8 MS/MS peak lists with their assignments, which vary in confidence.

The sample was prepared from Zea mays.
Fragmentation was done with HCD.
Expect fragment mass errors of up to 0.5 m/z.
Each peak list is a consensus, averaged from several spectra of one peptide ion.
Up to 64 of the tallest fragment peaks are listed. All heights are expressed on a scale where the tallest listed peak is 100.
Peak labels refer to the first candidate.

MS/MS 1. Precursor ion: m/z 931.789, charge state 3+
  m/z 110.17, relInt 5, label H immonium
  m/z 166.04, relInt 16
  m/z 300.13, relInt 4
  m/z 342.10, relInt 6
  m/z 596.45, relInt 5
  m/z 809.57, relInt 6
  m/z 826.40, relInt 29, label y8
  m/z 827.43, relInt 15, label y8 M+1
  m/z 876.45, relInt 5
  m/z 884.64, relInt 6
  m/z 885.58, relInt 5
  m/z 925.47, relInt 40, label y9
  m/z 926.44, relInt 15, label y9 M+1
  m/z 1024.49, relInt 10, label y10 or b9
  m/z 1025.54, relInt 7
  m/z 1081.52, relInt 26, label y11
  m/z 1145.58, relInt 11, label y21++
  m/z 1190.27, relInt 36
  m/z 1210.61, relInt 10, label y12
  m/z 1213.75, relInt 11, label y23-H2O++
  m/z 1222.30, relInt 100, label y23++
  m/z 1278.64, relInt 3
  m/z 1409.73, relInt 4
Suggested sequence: IHVPGPLYM[+15.9949]TEEEAQ[+0.9840]GVVSSGHSVPR
Assignment confidence: 0.90

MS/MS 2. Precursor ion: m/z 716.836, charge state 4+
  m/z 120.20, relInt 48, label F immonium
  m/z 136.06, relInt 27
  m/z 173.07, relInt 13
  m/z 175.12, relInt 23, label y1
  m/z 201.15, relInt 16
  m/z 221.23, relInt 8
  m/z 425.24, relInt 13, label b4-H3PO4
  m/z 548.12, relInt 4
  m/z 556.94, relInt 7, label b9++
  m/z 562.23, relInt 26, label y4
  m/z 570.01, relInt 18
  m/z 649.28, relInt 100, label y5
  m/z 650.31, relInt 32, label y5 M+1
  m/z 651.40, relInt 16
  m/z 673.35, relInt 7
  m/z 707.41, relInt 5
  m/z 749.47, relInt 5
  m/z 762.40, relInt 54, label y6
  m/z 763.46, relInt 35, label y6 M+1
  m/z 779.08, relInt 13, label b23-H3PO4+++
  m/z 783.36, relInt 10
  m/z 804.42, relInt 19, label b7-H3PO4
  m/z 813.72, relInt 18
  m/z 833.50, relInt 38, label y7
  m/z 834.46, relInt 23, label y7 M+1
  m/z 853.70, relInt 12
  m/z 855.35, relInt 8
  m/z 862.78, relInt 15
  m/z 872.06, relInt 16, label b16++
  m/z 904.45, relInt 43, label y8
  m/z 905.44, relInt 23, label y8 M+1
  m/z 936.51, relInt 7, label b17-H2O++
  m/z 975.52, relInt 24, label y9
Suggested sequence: KRS[+79.9663]APTT[+79.9663]PIKDGAASTFAAALSEEER
Assignment confidence: 0.45
Also possible: KRS[+79.9663]APT[+79.9663]TPIKDGAASTFAAALSEEER - 0.15; KRS[+79.9663]APTTPIKDGAAS[+79.9663]TFAAALSEEER - 0.10; KRSAPT[+79.9663]T[+79.9663]PIKDGAASTFAAALSEEER - 0.10
The fragments leave the site open.

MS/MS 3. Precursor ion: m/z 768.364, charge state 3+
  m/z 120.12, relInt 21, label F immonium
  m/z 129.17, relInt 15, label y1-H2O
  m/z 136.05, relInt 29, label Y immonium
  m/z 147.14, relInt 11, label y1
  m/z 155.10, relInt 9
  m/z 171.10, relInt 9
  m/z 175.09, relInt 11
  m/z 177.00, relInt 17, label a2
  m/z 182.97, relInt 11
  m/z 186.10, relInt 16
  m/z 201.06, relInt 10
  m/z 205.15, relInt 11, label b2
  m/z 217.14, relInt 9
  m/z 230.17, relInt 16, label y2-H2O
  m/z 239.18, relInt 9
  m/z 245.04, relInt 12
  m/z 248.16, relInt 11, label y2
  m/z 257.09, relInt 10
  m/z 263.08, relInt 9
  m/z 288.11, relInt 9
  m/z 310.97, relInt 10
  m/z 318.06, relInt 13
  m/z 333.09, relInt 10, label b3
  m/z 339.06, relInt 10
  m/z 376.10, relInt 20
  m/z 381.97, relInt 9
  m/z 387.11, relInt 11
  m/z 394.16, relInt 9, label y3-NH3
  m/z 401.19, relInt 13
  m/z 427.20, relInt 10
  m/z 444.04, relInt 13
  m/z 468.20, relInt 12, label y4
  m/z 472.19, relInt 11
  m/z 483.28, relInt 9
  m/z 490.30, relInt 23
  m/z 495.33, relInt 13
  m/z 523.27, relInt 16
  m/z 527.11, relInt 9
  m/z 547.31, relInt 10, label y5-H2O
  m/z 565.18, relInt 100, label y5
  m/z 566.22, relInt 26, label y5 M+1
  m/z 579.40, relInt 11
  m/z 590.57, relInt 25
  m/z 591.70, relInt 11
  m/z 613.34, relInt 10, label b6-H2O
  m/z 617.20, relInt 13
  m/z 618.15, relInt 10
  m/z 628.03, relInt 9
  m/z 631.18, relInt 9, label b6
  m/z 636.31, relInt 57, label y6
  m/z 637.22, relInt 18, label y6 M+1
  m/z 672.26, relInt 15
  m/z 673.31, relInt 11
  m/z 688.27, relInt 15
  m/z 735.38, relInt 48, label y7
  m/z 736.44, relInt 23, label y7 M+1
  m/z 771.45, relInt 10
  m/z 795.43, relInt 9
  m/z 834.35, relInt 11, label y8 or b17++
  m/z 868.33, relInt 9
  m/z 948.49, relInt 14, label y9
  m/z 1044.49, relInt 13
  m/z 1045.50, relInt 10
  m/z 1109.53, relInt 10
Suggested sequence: GFQQGLYM[+15.9949]GN[+0.9840]GGGANVVAPGYTK
Assignment confidence: 0.95

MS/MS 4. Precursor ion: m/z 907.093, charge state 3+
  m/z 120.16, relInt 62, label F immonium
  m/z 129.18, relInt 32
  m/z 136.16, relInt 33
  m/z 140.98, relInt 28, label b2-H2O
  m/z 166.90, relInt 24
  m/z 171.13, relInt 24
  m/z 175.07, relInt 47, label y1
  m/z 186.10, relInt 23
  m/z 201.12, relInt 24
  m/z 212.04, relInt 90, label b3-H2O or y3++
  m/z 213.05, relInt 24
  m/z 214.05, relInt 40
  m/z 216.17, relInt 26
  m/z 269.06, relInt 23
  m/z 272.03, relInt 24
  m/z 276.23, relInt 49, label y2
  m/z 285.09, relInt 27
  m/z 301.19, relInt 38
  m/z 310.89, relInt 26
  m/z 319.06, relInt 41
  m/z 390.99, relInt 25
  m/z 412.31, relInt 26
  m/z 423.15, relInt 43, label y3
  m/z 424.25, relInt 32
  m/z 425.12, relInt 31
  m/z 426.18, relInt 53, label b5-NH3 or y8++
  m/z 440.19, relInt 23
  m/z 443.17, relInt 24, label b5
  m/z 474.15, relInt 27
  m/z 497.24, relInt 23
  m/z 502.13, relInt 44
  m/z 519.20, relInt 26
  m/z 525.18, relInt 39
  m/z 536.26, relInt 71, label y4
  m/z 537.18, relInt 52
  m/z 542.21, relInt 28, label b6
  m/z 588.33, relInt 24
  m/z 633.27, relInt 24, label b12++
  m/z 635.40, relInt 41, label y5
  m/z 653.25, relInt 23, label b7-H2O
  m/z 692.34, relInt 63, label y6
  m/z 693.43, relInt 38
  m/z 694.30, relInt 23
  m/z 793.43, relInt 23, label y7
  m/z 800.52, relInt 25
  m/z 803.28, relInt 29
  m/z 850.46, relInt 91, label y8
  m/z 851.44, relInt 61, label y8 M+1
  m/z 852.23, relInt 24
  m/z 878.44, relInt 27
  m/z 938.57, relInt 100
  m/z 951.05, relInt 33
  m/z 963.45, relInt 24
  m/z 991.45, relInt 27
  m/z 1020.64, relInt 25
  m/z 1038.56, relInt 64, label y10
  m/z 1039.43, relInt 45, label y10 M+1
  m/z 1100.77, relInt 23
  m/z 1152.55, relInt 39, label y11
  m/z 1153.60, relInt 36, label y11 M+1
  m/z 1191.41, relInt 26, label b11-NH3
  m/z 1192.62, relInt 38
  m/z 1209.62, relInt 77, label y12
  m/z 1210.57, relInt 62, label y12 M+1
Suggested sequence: GTAVNVQ[+0.9840]C[+57.0215]MVFGNMGNTSGTGVLFTR
Assignment confidence: 0.40
Also possible: GTAVNVQC[+57.0215]MVFGNMGN[+0.9840]TSGTGVLFTR - 0.40; GTAVNVQC[+57.0215]MVFGN[+0.9840]MGNTSGTGVLFTR - 0.20
The fragments leave the site open.

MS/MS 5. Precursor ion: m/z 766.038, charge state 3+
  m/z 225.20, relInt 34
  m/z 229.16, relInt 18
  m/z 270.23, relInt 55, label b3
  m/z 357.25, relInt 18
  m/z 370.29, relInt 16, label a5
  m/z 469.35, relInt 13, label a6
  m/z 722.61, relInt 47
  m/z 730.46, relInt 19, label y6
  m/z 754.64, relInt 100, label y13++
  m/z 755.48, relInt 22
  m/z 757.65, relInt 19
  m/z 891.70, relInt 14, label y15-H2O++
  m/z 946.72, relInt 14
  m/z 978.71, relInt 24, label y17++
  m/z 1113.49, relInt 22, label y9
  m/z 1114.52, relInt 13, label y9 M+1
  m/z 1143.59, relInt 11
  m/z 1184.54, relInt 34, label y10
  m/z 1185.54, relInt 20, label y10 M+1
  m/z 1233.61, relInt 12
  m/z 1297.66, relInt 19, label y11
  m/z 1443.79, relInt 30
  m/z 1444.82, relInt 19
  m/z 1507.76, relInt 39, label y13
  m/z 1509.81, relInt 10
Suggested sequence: GLVAGVEYPLLADHMSDYM[+15.9949]AK
Assignment confidence: 0.60
Also possible: GLVAGVEYPLLADHM[+15.9949]SDYMAK - 0.30
The fragments leave the site open.

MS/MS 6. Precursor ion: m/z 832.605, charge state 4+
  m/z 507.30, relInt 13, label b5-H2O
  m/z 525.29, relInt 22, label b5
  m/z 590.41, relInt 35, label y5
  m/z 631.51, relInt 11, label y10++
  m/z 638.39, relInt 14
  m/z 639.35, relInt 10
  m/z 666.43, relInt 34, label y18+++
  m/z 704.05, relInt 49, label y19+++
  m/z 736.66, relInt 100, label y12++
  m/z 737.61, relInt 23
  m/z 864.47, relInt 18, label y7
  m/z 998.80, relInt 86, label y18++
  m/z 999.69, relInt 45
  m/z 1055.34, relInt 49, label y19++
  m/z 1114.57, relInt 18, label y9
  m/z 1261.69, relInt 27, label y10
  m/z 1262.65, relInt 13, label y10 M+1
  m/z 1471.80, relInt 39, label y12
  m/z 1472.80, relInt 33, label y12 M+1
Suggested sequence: GGYSC[+57.0215]NNDM[+15.9949]GFLGSAGHDPLFYSHHSNVDR
Assignment confidence: 0.90

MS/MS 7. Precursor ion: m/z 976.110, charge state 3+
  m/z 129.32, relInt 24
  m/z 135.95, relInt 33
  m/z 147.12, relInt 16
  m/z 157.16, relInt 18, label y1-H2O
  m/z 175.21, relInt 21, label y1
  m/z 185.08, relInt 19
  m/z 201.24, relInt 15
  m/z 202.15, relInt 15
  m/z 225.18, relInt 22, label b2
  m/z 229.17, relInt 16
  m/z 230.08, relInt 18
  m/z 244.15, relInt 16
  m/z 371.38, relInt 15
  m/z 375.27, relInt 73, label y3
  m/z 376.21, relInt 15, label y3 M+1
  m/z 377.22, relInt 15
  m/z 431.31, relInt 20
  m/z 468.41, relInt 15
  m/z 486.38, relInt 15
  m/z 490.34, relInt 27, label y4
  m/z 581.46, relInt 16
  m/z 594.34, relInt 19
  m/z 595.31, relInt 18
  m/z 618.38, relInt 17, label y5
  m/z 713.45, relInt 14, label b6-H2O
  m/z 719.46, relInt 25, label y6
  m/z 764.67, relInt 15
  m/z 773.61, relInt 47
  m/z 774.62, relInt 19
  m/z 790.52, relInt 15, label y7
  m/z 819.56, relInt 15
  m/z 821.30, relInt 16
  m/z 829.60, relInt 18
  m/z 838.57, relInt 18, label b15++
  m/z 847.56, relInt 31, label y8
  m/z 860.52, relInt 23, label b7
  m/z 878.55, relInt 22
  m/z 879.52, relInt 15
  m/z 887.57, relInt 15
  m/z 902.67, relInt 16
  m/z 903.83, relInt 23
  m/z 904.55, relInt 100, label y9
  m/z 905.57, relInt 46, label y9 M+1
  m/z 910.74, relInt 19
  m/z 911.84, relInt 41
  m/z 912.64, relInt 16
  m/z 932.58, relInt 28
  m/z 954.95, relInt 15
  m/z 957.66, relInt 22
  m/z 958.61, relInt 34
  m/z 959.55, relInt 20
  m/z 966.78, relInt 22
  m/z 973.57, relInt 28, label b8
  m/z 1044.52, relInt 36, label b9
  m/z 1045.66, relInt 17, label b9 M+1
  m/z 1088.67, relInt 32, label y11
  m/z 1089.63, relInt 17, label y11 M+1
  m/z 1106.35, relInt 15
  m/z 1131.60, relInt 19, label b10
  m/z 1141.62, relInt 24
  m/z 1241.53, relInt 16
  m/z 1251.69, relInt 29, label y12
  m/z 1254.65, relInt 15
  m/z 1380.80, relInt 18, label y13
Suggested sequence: HSPMYDELASN[+0.9840]SNVEYIAGGATQN[+0.9840]SIR
Assignment confidence: 0.50
Also possible: HSPMYDELASNSN[+0.9840]VEYIAGGATQN[+0.9840]SIR - 0.45
The fragments leave the site open.

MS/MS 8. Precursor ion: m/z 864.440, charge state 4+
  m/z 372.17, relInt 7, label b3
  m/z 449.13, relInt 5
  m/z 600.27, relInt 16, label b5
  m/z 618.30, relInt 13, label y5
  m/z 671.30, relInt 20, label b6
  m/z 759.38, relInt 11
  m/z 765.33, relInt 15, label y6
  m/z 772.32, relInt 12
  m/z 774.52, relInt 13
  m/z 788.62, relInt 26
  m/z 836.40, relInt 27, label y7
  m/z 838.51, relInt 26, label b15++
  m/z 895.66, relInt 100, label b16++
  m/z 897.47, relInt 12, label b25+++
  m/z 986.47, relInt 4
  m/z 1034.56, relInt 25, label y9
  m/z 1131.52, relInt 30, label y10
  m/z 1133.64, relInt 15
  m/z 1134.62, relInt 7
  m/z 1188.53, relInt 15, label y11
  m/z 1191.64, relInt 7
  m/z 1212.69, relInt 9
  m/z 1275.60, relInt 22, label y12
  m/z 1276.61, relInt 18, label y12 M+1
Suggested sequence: HYADLASKPFFQ[+0.9840]GLVDYIISGPVVAM[+15.9949]VWEGK
Assignment confidence: 0.80
Also possible: HYADLASKPFFQ[+0.9840]GLVDYIISGPVVAMVW[+15.9949]EGK - 0.05
The fragments leave the site open.